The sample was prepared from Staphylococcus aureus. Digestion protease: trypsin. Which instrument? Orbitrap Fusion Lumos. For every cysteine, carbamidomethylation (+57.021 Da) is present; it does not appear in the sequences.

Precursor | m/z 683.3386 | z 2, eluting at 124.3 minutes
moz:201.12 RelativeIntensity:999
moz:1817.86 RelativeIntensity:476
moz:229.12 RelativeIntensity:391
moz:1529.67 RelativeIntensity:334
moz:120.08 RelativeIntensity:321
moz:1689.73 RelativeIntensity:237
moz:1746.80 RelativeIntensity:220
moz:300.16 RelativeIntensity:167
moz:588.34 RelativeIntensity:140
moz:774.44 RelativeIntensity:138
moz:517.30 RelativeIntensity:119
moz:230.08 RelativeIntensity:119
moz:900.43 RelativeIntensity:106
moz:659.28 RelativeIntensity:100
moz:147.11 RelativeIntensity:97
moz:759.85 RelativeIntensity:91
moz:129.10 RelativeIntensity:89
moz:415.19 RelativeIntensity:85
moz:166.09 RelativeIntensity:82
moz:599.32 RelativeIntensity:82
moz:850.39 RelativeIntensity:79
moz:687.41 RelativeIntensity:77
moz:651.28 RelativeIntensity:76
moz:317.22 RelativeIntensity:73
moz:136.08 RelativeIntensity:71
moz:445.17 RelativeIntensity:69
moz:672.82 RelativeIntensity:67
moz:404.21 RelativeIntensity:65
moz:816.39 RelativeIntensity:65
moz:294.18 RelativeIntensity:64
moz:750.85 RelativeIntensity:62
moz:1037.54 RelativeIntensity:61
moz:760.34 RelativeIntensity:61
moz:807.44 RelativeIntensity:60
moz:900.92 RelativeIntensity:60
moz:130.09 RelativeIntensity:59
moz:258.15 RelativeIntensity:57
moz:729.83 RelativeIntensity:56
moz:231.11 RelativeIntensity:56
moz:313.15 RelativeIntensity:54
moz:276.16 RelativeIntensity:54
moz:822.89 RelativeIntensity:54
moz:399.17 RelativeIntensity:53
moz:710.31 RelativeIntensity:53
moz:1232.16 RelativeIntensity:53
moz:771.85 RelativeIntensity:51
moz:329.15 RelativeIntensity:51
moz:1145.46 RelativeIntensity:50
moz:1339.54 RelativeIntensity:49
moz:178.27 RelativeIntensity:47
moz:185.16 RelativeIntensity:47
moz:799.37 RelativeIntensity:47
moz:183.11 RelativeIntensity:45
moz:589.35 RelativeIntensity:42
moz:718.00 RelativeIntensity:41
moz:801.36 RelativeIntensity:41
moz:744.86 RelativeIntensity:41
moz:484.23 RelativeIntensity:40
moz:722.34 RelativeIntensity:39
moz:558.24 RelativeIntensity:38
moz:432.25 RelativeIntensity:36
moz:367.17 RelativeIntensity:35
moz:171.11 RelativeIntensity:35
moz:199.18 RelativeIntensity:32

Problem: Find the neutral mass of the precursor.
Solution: 1364.663 Da, calculated as (m/z − 1.00728) × 2.

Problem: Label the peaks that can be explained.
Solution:
147.11,y1+
317.22,y3+
432.25,y4+
588.34,y6+
687.41,y7+
774.44,y8+
445.17,b4+
129.10,y1-H2O+
130.09,y1-NH3+
760.34,b7-H2O+
231.11,a2+
120.08,Imm-F

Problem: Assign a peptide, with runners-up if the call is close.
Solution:
1) [Gln->pyro-Glu]-QFADFSVGVDGLK	0.99

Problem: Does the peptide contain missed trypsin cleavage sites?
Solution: Zero missed sites.